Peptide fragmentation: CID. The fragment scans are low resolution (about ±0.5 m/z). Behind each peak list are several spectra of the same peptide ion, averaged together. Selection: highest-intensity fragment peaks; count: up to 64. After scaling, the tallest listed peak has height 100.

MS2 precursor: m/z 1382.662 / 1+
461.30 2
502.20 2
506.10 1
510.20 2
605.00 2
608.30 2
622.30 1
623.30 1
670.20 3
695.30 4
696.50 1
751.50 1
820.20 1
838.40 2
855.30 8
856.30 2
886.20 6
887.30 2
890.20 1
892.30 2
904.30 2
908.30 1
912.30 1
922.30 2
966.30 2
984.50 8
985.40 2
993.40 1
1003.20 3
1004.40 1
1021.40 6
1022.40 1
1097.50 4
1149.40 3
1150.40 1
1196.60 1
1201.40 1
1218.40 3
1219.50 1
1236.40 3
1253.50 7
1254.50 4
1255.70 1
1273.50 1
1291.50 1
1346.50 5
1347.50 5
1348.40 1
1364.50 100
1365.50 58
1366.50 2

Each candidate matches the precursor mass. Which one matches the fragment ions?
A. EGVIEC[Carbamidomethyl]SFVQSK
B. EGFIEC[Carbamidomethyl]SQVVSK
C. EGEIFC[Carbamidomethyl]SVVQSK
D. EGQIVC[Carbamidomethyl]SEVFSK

EGVIEC[Carbamidomethyl]SFVQSK, choice A.

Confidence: 0.99
Labelled peaks:
m/z 510.20: b5-H2O
m/z 670.20: b6-H2O
m/z 695.30: y6
m/z 855.30: y7
m/z 856.30: y7 isotope
m/z 922.30: b8
m/z 1021.40: b9
m/z 1022.40: b9 isotope
m/z 1097.50: y9
m/z 1149.40: b10
m/z 1150.40: b10 isotope
m/z 1218.40: b11-H2O
m/z 1253.50: y11
m/z 1254.50: y11 isotope
m/z 1364.50: precursor-H2O